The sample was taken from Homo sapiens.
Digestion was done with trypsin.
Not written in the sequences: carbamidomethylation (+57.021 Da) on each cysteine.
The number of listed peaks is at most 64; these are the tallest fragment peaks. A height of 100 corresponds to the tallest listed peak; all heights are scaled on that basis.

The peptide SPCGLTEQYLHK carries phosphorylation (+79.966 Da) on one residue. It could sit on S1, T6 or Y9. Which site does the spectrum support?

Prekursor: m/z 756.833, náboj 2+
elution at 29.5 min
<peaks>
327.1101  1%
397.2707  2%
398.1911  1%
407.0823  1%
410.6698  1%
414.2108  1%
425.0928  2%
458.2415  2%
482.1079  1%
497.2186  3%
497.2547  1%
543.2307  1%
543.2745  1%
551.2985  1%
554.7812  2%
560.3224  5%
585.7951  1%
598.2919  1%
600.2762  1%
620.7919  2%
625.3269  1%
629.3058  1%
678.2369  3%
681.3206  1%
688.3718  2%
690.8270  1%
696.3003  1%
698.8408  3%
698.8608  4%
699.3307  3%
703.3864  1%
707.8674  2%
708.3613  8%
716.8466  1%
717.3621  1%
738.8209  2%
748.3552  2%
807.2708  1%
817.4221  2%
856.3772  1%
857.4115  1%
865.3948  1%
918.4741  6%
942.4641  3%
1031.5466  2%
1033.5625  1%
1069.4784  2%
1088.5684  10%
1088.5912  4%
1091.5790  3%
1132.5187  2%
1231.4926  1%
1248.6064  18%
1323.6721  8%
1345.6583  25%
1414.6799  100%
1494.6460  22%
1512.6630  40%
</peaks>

The assignment to S1 agrees with y9 at 1088.5684, y10 at 1248.6064 and y11 at 1345.6583, while the assignment to T6 does not. y9 at 1088.5684, y10 at 1248.6064 and y11 at 1345.6583 will fit S1 but will not fit Y9. The modification is assigned to S1: S[Phospho]PCGLTEQYLHK.

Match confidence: secure
Annotated peaks: 560.3224 y4, 688.3718 y5, 817.4221 y6, 918.4741 y7, 1031.5466 y8, 1088.5684 y9, 1248.6064 y10, 1345.6583 y11, 425.0928 b3, 482.1079 b4, 327.1101 b3-H3PO4, 407.0823 b3-H2O, 497.2186 b5-H3PO4, 678.2369 b6-H2O, 807.2708 b7-H2O, 1512.6630 precursor, 414.2108 int. YLH